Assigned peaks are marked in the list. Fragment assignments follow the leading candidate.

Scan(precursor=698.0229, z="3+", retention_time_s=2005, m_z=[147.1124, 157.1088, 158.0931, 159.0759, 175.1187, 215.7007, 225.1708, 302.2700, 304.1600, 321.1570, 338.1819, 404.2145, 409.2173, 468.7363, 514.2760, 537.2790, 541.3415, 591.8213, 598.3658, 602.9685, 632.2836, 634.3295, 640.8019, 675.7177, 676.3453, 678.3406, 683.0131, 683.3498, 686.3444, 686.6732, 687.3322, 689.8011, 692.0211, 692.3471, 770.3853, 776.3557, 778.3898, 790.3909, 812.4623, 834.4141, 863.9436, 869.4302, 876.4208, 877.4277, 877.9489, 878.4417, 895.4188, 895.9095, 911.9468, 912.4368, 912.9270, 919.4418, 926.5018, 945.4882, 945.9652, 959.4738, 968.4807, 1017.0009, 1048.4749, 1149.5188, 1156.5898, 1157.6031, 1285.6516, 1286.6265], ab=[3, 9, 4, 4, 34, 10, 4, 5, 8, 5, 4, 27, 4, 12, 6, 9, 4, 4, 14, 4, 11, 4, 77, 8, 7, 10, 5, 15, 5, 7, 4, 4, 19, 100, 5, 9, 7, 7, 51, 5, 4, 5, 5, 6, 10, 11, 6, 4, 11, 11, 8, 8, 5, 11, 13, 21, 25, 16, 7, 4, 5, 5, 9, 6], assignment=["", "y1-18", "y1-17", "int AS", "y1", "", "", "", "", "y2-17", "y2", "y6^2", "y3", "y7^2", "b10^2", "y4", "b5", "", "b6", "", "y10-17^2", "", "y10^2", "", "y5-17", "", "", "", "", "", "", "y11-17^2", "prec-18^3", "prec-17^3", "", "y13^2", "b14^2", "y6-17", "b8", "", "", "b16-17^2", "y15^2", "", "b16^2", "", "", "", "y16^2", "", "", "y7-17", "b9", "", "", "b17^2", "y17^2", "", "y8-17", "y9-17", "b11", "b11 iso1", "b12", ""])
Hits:
1. RLASIGVDNTEENRQAYR, probability 99%
Calculated mass: 2091.0457 Da
Precursor mass error: +0.5 ppm
Matched intensity: 73%
Bonds covered: 14 of 17
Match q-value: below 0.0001
Source protein: Fructose-bisphosphate aldolase (FBA1, D7FNZ9)
Location: 77-94
Species: Ectocarpus siliculosus
Observed mass: 2091.047 Da
Residues whose order the peaks leave open: S4-I5, V7-D8, N13-R14

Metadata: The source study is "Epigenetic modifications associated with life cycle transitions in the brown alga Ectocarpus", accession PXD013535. The sample is from Ectocarpus siliculosus. Digestion of the proteins employed trypsin. How were the spectra acquired? On Q Exactive HF-X, using HCD.